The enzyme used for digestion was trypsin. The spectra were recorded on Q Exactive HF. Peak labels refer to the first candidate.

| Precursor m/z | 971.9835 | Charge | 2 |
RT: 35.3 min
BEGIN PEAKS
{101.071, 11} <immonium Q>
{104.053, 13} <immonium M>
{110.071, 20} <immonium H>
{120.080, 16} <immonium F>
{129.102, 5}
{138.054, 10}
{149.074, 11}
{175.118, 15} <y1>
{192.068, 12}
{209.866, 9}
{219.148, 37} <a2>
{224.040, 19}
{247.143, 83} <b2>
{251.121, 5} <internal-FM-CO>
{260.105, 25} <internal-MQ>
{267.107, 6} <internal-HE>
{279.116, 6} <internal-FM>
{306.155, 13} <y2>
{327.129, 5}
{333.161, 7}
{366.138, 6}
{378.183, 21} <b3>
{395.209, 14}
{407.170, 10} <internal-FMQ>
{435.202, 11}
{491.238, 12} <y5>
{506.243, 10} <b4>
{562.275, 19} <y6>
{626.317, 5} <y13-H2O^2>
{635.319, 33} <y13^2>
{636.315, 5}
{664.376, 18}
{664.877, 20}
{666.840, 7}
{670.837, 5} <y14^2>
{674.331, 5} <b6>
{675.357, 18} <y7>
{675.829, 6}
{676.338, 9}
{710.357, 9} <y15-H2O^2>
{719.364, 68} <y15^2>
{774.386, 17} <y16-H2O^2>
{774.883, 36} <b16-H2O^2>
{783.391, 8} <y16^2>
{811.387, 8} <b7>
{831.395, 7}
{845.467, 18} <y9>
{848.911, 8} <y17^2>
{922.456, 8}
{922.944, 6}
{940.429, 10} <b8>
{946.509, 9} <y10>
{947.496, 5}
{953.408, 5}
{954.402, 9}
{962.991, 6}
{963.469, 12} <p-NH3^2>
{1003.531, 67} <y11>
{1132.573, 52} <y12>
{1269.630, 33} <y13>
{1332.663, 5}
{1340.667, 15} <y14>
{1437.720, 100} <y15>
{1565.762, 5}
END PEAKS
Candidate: VFMQPAHEGTGIIAGGAMR
Assignment confidence: 0.99
Mods: none; Calculated mass: 1941.9553 Da; Precursor mass error: -1.5 ppm; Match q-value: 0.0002; Observed mass: 1941.952 Da; Residues the ladder does not order: V1-F2, G11-I12, G15-A17